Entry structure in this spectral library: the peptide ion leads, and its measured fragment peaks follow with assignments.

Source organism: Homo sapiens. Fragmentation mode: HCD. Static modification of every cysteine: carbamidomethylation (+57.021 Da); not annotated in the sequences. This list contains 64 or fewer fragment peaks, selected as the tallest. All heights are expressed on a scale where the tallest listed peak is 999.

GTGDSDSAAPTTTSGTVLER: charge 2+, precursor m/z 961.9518
159.077 30 b2+
175.119 56 y1+
198.087 13 b3-H2O+
203.067 15 internal DS
230.114 14 internal SAA
260.088 13 internal GDS
274.104 27 internal TGD
304.162 25 y2+
313.116 20 b4-H2O+
331.125 46 b4+
343.125 28
357.105 20
361.137 20 internal TGDS
375.115 22 internal GDSD
382.136 14
384.151 16
400.147 24 b5-H2O+
402.162 26
414.162 20
417.246 44 y3+
418.158 26 b5+
432.174 19
458.152 22
471.184 16
476.163 25
497.163 35
515.174 64 b6-H2O+
516.314 20 y4+
533.184 55 b6+
559.197 14
568.199 17
581.310 20 y11++
584.196 21
586.211 35
602.205 31 b7-H2O+
604.221 32
616.829 13 y12++
620.213 18 b7+
628.222 13
637.221 17
646.233 15
655.232 52
673.242 93 b8-H2O+
674.382 36 y6+
691.252 48 b8+
699.257 21
700.254 28
708.258 20
716.284 14
717.270 14
726.269 87
734.290 17
744.280 169 b9-H2O+
761.416 63 y7+
762.291 68 b9+
862.463 67 y8+
1064.560 39 y10+
1117.585 17
1143.603 41 y11-H2O+
1161.611 999 y11+
1232.649 292 y12+
1303.688 101 y13+
1390.719 63 y14+
1505.751 23 y15+
Probability correct: 99%

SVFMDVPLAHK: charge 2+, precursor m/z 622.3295
120.074 59
120.081 999 Imm-F
126.436 41
129.102 115 y1-H2O+
134.081 51
136.076 150
147.113 75 y1+
159.113 920 a2+
175.118 55
183.149 56
184.973 53
187.108 538 b2+
203.118 277
240.134 82
251.121 564 internal FM-CO
252.128 76
253.140 84
266.161 106 y2-H2O+
279.117 125 internal FM
284.171 116 y2+
289.154 87
292.519 81
334.176 309 b3+
350.526 69
363.652 68
368.952 71
392.994 368
394.141 297 internal FMD
419.238 100 internal PLAH
438.839 73
451.247 89
519.012 88
565.347 941 y5+
664.414 471 y6+
668.330 127
691.358 105
779.443 923 y7+
780.430 98
901.495 116
910.478 645 y8+
968.484 105
1057.553 535 y9+
Probability correct: 99%

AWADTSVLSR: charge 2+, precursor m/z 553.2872
112.087 10 Imm-R-NH3
130.065 88
132.081 206
141.066 10
158.084 14
159.092 111 Imm-W
169.076 10
170.060 31
175.119 73 y1+
185.107 25
187.087 452
213.102 41
217.082 11 internal DT
230.129 424 a2+
241.097 24
245.125 32 y2-NH3+
258.124 368 b2+
262.151 48 y2+
270.145 14
286.104 13
288.119 17 internal ADT
329.162 21 b3+
339.130 12
356.124 12
357.141 27
358.209 40 y3-NH3+
375.151 16 internal ADTS
375.235 49 y3+
385.172 16
403.182 14 internal DTSV
456.210 37
474.220 20
474.304 55 y4+
561.336 116 y5+
618.358 20
644.374 26 y6-H2O+
662.384 392 y6+
759.401 34 y7-H2O+
760.385 13 y7-NH3+
777.412 382 y7+
804.420 12
830.438 87 y8-H2O+
848.449 999 y8+
1034.528 12 y9+
Probability correct: 99%

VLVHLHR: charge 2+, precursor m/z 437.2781
110.073 265 Imm-H
110.080 13
112.089 13 Imm-R-NH3
116.072 15
138.067 14
155.093 26
157.110 14 y1-H2O+
158.094 47 y1-NH3+
164.120 42
166.062 82
175.121 584 y1+
185.167 818 a2+
209.142 73 internal VH-CO
213.162 583 b2+
220.110 86
223.157 78 internal HL-CO
234.137 16
237.136 234 internal VH
251.152 180 internal HL
252.148 94
264.148 17
267.209 11
272.660 14
277.145 25
277.202 10
278.127 28
281.667 955 y4++
294.169 40 y2-H2O+
295.151 78 y2-NH3+
305.201 12
312.181 341 y2+
322.195 18
331.201 296 y5++
332.209 47
350.221 155 b6++
365.232 17
370.199 137
378.216 49
387.745 171 y6++
390.225 14
407.258 14 y3-H2O+
408.239 42 y3-NH3+
421.297 34 a4+
425.266 818 y3+
449.293 66 b4+
459.288 11
463.305 31 internal LVHL
464.316 12
487.281 38 internal VHLH
491.303 15
502.291 14
527.288 14
534.386 11
545.305 58
562.325 999 y4+
601.363 40
644.368 47 y5-NH3+
661.395 898 y5+
699.430 12 b6+
774.478 105 y6+
Probability correct: 99%